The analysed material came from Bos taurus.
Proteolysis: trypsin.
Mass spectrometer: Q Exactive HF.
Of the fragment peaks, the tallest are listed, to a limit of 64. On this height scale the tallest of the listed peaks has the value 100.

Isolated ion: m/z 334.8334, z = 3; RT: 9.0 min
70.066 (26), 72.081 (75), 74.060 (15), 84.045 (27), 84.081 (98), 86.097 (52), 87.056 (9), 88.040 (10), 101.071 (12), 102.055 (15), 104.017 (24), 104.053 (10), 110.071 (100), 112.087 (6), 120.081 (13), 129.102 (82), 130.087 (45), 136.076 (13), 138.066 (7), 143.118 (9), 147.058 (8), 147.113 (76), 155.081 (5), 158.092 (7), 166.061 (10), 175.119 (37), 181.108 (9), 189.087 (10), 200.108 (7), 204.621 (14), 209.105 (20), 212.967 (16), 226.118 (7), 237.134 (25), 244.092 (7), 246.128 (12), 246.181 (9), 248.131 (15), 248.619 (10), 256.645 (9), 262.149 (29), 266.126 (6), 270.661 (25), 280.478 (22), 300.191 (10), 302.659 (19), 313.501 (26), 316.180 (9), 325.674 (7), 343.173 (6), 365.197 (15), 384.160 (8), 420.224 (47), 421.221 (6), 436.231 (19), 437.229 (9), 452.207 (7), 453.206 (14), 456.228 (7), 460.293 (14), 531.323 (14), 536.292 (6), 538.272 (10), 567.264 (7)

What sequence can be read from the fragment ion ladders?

Given a precursor m/z of 334.8334 and a charge of 3+, the neutral mass equals 1001.478 Da.

From the C-terminus, the y series, with water plus one proton (19.018) as its origin:
y1 147.113: +128.095 = K
y2 246.181: +99.068 = V
y3 420.224: +174.043 = C(+71.04)
y4 567.264: +147.040 = M(+15.99)
Delta mass, final y ion to intact peptide (MH+): 435.22 = a stretch that the mass alone does not identify

b-ion ladder, read starting at the N-terminus, from a single proton (1.007):
b2 237.134: +236.127 = a gap, perhaps H + V
b3 365.197: +128.063 = Q
b4 436.231: +71.034 = A

Partial sequence: [gap 236.127]QAM[Oxidation]C[Propionamide]VK.

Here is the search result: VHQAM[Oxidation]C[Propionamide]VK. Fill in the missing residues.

- VH: calculated 236.127, observed 236.127
Peptide mass: 1001.479 Da (calculated).

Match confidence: 99%
Matched peaks: y1 at 147.113, y1++ at 74.060, y2 at 246.181, y3 at 420.224, y4 at 567.264, y7++ at 452.207, b2 at 237.134, b3 at 365.197, b4 at 436.231, y1-H2O at 129.102, y1-NH3 at 130.087, prec-CH4SO+++ at 313.501, imm(V) at 72.081, imm(Q-NH3) at 84.045, imm(K-NH3) at 84.081, imm(Q) at 101.071, imm(M) at 104.053, imm(H) at 110.071